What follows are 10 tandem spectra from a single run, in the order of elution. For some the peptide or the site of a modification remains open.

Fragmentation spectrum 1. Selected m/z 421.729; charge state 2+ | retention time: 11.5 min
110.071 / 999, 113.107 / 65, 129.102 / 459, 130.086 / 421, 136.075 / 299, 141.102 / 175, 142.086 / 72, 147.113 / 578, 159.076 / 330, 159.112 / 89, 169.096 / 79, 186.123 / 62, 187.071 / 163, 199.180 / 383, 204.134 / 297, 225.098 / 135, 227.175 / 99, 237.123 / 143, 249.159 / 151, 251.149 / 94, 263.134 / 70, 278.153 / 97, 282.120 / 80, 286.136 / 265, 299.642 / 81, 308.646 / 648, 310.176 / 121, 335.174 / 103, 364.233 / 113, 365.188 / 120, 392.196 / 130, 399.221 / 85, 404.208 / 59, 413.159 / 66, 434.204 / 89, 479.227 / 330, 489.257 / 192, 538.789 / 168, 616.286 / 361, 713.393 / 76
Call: LLHSGM(cam)K
Assignment confidence: likely
Fragment assignments: 110.07 Imm-H, 308.65 y5^2+, 147.11 y1, 129.10 y1-H2O, 130.09 y1-NH3, 199.18 a2, 616.29 y5, 479.23 y4, 225.10 internal-HS, 392.20 y3, 365.19 y6^2+, 364.23 b3, 335.17 y2, 227.18 b2, 251.15 internal-LH, 299.64 y5-H2O^2+, 282.12 internal-HSG

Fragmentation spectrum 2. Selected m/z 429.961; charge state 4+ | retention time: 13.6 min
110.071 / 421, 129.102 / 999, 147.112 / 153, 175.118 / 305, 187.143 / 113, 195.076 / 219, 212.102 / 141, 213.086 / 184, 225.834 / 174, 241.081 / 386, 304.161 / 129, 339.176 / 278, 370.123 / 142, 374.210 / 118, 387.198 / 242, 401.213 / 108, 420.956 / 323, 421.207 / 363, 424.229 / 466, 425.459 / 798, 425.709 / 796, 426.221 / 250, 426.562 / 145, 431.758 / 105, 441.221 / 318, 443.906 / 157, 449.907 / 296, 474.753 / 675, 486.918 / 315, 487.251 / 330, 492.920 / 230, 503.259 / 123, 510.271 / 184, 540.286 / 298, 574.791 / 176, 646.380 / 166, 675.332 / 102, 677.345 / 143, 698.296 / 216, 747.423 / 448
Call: EEE(-h2o)AKEATGLHVHER
Assignment confidence: toss-up
Lower-ranked matches: EE(-h2o)EAKEATGLHVHER - long shot; E(-h2o)EEAKEATGLHVHER - long shot
Fragment assignments (top candidate): 425.46 parent-H2O^4+, 425.71 parent-NH3^4+, 474.75 y8^2+, 424.23 y7^2+, 110.07 Imm-H, 241.08 b2-H2O, 487.25 y13^3+ isotope, 441.22 y3, 486.92 y13^3+, 175.12 y1, 540.29 y4, 449.91 y12^3+, 339.18 y5^2+, 698.30 b6, 510.27 y9^2+, 574.79 y10^2+, 677.35 y5, 370.12 b3, 304.16 y2

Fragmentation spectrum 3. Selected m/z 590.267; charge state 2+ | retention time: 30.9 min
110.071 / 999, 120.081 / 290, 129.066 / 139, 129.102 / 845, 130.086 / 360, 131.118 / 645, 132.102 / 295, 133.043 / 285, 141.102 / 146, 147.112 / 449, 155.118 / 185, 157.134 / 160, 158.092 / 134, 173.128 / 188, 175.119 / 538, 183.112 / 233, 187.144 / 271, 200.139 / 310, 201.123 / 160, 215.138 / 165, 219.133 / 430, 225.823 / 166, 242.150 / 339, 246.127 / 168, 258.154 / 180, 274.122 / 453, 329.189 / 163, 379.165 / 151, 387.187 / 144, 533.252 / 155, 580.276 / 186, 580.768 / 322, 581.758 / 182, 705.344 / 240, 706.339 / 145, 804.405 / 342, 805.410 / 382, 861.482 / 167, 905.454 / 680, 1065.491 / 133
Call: IQSETNQC(cam)SL
Assignment confidence: likely
Fragment assignments: 219.13 y2, 242.15 b2, 132.10 y1, 133.04 Imm-C(cam), 581.76 parent-NH3^2+, 201.12 y2-H2O, 379.17 y3

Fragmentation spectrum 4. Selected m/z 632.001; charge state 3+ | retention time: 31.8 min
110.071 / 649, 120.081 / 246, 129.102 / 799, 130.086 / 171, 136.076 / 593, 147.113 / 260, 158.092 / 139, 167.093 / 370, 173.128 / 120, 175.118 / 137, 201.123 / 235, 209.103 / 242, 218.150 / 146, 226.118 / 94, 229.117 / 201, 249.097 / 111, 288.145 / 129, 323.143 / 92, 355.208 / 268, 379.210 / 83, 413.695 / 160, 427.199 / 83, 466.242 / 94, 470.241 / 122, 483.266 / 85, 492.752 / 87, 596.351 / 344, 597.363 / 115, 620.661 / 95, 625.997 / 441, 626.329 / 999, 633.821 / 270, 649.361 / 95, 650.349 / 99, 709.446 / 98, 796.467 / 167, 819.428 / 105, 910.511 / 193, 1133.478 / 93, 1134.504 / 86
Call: QKH(cam)QEYLNSILQHAK
Assignment confidence: toss-up
Lower-ranked matches: QK(cam)HQEYLNSILQHAK - long shot; QKHQE(cam)YLNSILQHAK - long shot
Fragment assignments (top candidate): 626.33 parent-NH3^3+, 129.10 y1-H2O, 110.07 Imm-H, 136.08 Imm-Y, 626.00 parent-H2O^3+, 596.35 y5, 355.21 y3, 147.11 y1, 120.08 b2-H2O^2+, 209.10 internal-HA, 201.12 y2-NH3, 910.51 y8, 130.09 y1-NH3, 796.47 y7, 218.15 y2, 819.43 y13^2+, 466.24 y4-NH3, 492.75 b7^2+, 483.27 y4, 427.20 b6-H2O^2+, 379.21 internal-LQH

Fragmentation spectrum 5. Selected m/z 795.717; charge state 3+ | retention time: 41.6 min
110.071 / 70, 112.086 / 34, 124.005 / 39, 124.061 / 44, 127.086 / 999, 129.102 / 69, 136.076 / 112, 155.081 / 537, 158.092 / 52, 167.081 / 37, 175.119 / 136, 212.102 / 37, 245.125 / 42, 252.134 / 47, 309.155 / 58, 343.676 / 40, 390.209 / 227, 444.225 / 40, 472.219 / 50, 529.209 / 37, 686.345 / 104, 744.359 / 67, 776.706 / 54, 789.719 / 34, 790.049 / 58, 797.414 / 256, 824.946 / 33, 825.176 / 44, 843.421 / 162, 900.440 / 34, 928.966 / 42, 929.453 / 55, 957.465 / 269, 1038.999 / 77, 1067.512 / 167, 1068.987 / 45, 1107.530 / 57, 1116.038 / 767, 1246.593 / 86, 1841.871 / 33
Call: GPPGYGGNPSVRPGLAQSGMDQSR
Assignment confidence: very likely
Mods: none
Specificity: one end was not made by the enzyme
Fragment assignments: 127.09 a2, 1116.04 y22^2+, 155.08 b2, 957.47 y19^2+, 390.21 y3, 1067.51 y21^2+, 843.42 y16^2+, 175.12 y1, 136.08 Imm-Y, 1246.59 y12, 1039.00 y20^2+, 744.36 y22^3+, 790.05 parent-NH3^3+, 309.16 b4, 1107.53 y22-NH3^2+, 776.71 y23^3+, 158.09 y1-NH3, 472.22 b5, 252.13 b3, 245.13 y2-NH3, 444.23 a5, 212.10 internal-NP, 789.72 parent-H2O^3+, 900.44 y17^2+, 112.09 Imm-R-NH3

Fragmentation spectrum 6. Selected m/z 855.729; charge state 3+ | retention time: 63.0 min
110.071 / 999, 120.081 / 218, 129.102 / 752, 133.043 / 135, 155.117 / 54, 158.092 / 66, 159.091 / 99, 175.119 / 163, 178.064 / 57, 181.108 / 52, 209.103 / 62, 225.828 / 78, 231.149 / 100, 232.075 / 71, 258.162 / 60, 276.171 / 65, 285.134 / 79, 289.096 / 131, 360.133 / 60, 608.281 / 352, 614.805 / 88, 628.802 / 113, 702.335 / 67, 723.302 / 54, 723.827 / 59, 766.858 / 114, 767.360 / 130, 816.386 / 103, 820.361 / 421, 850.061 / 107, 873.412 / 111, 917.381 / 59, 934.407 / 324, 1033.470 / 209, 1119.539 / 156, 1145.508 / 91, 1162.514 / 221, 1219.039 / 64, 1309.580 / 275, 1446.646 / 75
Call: KFAC(cam)QWLNAHFEVNPDC(cam)SVSR
Assignment confidence: near certain
Mods: carbamidomethylation on C4 and carbamidomethylation on C17
Specificity: one end was not made by the enzyme
Fragment assignments: 110.07 Imm-H, 820.36 y7, 608.28 y5, 934.41 y8, 1309.58 y11, 1162.51 y10, 120.08 Imm-F, 1033.47 y9, 175.12 y1, 1119.54 b9, 133.04 Imm-C(cam), 289.10 internal-C(cam)Q, 767.36 b12^2+ isotope, 766.86 b12^2+, 628.80 b10^2+, 873.41 b14^2+, 850.06 parent-NH3^3+, 816.39 b13^2+, 159.09 Imm-W, 1145.51 y19^2+, 285.13 internal-HF, 1446.65 y12, 232.08 internal-AC(cam), 702.34 b11^2+, 158.09 y1-NH3, 276.17 b2, 1219.04 y20^2+, 209.10 internal-AH, 360.13 internal-AC(cam)Q, 258.16 b2-H2O, 723.83 y12^2+, 917.38 y8-NH3, 723.30 y6, 181.11 internal-AH-CO

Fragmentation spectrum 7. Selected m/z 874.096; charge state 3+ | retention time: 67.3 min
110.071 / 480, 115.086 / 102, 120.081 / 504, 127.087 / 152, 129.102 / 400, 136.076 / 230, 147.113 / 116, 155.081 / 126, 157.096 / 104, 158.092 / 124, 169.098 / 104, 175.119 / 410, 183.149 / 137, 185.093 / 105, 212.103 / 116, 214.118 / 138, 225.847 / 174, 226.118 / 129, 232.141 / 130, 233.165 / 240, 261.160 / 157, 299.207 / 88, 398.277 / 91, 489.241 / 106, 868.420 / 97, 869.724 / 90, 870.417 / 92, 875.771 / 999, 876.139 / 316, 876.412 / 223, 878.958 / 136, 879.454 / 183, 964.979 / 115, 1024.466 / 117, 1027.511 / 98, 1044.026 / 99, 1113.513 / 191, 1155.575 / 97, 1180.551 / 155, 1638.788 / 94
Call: FLGSEGTGN(deam)GQFLRPQGVAVDQEGR
Assignment confidence: very likely
Mods: deamidation on N9
Fragment assignments: 120.08 Imm-F, 175.12 y1, 233.17 a2, 879.45 y16^2+ isotope, 261.16 b2, 878.96 y16^2+, 232.14 y2, 158.09 y1-NH3, 964.98 y18^2+, 489.24 y4, 1155.58 y11, 868.42 parent-NH3^3+

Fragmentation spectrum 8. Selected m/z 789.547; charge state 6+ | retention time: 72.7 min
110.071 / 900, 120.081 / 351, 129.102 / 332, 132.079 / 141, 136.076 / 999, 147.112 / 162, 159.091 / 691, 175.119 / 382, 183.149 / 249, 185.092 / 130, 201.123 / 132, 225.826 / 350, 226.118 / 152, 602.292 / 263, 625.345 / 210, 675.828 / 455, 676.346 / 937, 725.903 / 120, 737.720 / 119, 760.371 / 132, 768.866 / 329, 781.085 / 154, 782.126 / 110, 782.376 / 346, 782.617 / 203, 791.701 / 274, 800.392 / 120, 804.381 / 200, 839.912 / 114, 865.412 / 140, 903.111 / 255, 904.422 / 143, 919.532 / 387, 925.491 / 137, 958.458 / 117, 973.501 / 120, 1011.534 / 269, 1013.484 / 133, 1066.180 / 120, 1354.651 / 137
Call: (cam)-GEQTKNPDLHEDNVTEQTHHIIIPSYAAWFDYNSVHAIER
Assignment confidence: long shot
Lower-ranked matches: GEQTKNPDLHEDNVTEQTH(cam)HIIIPSYAAWFDYNSVHAIER - long shot; GEQTKNPDLHEDNVTEQTHH(cam)IIIPSYAAWFDYNSVHAIER - long shot; GEQTK(cam)NPDLHEDNVTEQTHHIIIPSYAAWFDYNSVHAIER - long shot
Fragment assignments (top candidate): 136.08 Imm-Y, 110.07 Imm-H, 159.09 Imm-W, 675.83 y11^2+, 175.12 y1, 120.08 Imm-F, 768.87 y12^2+, 602.29 y10^2+, 903.11 b23^3+, 625.35 y5, 804.38 y13^2+, 865.41 b22^3+, 925.49 y8, 1013.48 y17^2+, 201.12 internal-VT, 185.09 internal-PS, 1066.18 b28^3+, 839.91 y14^2+

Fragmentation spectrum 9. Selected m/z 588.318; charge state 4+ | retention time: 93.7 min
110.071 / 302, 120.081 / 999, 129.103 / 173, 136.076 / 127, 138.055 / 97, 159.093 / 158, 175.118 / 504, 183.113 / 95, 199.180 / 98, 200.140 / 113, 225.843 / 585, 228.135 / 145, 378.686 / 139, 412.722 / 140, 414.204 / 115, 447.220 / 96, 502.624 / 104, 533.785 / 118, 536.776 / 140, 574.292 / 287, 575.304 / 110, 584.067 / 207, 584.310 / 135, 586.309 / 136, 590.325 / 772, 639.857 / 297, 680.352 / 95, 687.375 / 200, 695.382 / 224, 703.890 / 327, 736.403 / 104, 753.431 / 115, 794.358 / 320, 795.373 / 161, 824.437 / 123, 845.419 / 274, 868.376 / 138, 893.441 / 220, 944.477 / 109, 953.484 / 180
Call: KFD(-h2o)VNTSAVQVLIEHIGNLDR
Assignment confidence: long shot
Lower-ranked matches: KFDVNT(-h2o)SAVQVLIEHIGNLDR - long shot; KFDVNTS(-h2o)AVQVLIEHIGNLDR - long shot
Fragment assignments (top candidate): 120.08 Imm-F, 590.33 y10^2+, 175.12 y1, 703.89 y12^2+, 110.07 Imm-H, 639.86 y11^2+, 574.29 y5, 845.42 b8, 695.38 y12-NH3^2+, 584.07 parent-NH3^4+, 687.38 y6, 953.48 y8, 228.14 internal-VQ, 412.72 y7^2+, 536.78 b10^2+, 378.69 b7-H2O^2+, 586.31 b5, 824.44 y7, 533.79 y9^2+, 753.43 y13^2+, 414.20 b8-H2O^2+, 200.14 internal-VQ-CO, 944.48 b9, 502.62 y13^3+

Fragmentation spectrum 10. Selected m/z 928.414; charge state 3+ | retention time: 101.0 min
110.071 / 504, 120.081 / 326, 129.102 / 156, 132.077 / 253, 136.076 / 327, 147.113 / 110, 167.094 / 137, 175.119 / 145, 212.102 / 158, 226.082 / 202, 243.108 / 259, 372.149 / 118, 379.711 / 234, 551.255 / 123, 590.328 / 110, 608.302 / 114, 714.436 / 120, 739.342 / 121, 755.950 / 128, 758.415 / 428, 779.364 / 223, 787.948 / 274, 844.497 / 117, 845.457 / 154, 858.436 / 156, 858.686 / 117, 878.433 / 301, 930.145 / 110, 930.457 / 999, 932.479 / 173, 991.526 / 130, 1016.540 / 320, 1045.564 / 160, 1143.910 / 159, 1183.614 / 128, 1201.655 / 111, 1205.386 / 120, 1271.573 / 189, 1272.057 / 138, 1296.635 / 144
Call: NQEYETLDH(cam)LEC(cam)DLNLMFENAK
Assignment confidence: long shot
Lower-ranked matches: NQEYETLDHLEC(cam)D(cam)LNLMFENAK - long shot; NQEYETLDHLE(cam)C(cam)DLNLMFENAK - long shot; NQEYE(cam)TLDHLEC(cam)DLNLMFENAK - long shot
Fragment assignments (top candidate): 110.07 Imm-H, 136.08 Imm-Y, 120.08 Imm-F, 243.11 b2, 226.08 b2-NH3, 129.10 y1-H2O, 739.34 y6, 372.15 b3, 608.30 y5, 147.11 y1

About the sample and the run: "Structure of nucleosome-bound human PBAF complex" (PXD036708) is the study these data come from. The analysed material came from Homo sapiens. Structural study of the recombinant 13-subunit human PBAF chromatin remodeling complex bound to an in vitro acetylated nucleosome in the ADP-BeF3 state. Cross-linking mass spectrometry of the PBAF-nucleosome complex supported cryo-EM model building; the three runs are repeat injections of one cross-linked sample. The sample: strain: Expi293F; material: purified recombinant PBAF complex bound to acetylated nucleosome; treatment: DSS cross-linking with ADP-BeF3. The peptides come from proteins digested with trypsin. The mass spectrometer used was Q Exactive, with HCD as the fragmentation method.